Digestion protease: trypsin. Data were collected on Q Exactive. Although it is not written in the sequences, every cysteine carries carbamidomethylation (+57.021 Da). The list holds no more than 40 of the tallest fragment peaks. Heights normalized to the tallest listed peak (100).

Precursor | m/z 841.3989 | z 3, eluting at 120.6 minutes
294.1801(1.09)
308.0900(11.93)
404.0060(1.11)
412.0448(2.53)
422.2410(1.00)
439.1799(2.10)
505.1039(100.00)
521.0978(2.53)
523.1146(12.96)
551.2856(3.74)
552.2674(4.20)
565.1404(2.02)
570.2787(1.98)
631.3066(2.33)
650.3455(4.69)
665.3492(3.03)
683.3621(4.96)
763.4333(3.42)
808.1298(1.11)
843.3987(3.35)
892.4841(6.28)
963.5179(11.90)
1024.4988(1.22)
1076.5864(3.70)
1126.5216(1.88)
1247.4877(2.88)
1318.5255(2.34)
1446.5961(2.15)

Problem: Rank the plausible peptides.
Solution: EPTELLCCDEAQIAELVEQFK
Confidence in the match: near certain

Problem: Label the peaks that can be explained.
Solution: 294.1801 is y2 | 422.2410 is y3 | 439.1799 is b4-H2O | 551.2856 is y4 | 552.2674 is b5-H2O | 565.1404 is internal CCDE | 570.2787 is b5 | 650.3455 is y5 | 665.3492 is b6-H2O | 683.3621 is b6 | 763.4333 is y6 | 843.3987 is b7 | 892.4841 is y7 | 963.5179 is y8 | 1024.4988 is y17-H2O²⁺ | 1076.5864 is y9 | 1247.4877 is b10 | 1318.5255 is b11 | 1446.5961 is b12

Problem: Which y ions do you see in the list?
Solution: y2, y3, y4, y5, y6, y7, y8 and y9.

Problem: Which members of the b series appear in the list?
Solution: b5, b6, b7, b10, b11 and b12.